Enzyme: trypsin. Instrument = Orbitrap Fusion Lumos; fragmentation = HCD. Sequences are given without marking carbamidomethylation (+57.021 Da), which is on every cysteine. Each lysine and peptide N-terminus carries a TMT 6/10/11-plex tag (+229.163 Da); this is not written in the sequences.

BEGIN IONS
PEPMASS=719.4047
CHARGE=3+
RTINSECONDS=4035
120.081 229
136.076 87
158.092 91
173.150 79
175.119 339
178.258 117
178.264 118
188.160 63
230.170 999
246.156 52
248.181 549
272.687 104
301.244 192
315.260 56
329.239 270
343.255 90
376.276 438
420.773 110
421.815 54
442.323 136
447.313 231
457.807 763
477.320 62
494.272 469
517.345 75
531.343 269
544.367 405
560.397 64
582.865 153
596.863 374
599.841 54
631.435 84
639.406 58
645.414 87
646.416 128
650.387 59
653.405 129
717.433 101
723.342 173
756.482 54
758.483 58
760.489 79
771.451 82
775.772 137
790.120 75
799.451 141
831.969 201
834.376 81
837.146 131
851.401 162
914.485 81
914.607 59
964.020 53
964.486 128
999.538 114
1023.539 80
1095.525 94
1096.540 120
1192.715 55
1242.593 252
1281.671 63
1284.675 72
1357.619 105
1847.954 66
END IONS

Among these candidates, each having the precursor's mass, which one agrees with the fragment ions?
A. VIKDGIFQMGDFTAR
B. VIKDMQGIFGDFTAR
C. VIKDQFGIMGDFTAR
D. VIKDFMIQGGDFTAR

Which one? D, VIKDFMIQGGDFTAR.

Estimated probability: 0.99
Ion assignments: {"y1": 175.119, "y2": 246.156, "y4": 494.272, "y7": 723.342, "y8": 851.401, "y9": 964.486, "y10": 1095.525, "y11": 1242.593, "y12": 1357.619, "y14++": 914.485, "b1": 329.239, "b2": 442.323, "b4": 914.607, "b4++": 457.807, "b5++": 531.343, "b6": 1192.715, "b6++": 596.863, "b7++": 653.405, "b8++": 717.433, "b11++": 831.969, "y1-NH3": 158.092, "y8-NH3": 834.376, "a1": 301.244, "Imm-F": 120.081, "cleaved tag": 230.170}